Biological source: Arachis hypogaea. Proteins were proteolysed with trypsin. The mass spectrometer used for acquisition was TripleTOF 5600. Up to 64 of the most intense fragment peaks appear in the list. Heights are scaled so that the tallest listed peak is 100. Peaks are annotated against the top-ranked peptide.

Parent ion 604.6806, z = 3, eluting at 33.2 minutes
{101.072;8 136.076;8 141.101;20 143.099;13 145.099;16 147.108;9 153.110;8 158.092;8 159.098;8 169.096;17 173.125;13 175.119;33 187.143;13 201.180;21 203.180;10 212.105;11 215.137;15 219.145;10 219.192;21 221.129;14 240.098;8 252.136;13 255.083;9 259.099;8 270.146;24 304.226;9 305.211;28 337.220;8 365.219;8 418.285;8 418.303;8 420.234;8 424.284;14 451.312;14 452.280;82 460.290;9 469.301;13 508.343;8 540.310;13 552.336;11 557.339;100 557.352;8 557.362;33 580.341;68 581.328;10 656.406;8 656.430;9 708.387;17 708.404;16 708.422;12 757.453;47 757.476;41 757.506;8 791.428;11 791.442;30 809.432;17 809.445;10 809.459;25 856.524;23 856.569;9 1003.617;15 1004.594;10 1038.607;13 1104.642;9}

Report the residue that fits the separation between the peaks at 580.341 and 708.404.
The observed gap, 128.063, agrees with the residue mass of glutamine (Q), 128.059.

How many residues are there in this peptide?
Length: 13 residues.

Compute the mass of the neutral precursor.
Taking the proton mass 1.00728 off the m/z and then multiplying by 3 gives 1811.020 Da.

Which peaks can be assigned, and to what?
175.119 is y_1 +R | 460.290 is y_4 +ATL | 557.339 is y_5 +P | 656.406 is y_6 +V | 757.453 is y_7 +T | 856.524 is y_8 +V | 1104.642 is y_10 +TF | 452.280 is b_1 +[+304.2054]-F | 580.341 is b_2 +Q | 708.404 is b_3 +Q | 809.445 is b_4 +T | 158.092 is y_1-NH3 | 540.310 is y_5-NH3 | 791.442 is b_4-H2O | 424.284 is a_1 | 141.101 is int. PA-CO | 169.096 is int. PA | 187.143 is int. TL-CO | 215.137 is int. TL | 252.136 is int. PAT-H2O | 270.146 is int. PAT | 101.072 is imm Q | 305.211 is tag ion

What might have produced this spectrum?
[+304.2054]-FQQTFVTVPATLR (99%)